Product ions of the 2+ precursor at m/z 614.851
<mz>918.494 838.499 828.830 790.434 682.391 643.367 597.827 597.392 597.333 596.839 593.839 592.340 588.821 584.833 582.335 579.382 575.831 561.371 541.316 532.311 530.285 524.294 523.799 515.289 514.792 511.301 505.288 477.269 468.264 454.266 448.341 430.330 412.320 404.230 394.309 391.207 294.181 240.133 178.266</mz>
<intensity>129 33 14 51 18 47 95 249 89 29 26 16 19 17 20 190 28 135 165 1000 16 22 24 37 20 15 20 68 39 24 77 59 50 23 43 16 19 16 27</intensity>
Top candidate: AYRRIFQKF (confidence 0.99)
Chemical formula: C59H89N17O12
Calculated mass: 1227.6877 Da
Bonds covered: 5 of 8
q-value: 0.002
Organism: Homo sapiens
Measured neutral mass: 1227.687 Da
Order taken from the database: A1-R3, I5-F6
Fragment annotation: 294.181 (y2); 391.207 (b3); 404.230 (b6 2+); 468.264 (b7 2+); 523.799 (b8-NH3 2+); 530.285 (b4-NH3); 532.311 (b8 2+); 643.367 (b5-NH3); 682.391 (y5); 790.434 (b6-NH3); 838.499 (y6); 918.494 (b7-NH3)

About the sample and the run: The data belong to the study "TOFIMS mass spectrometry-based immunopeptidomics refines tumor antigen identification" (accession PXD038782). Sampled organism(s): Homo sapiens. The sample: extract: HLA ligand immunoaffinity purification; method: Orbitrap Fusion Lumos DDA. Protease: none. Tandem mass spectra were obtained by CID.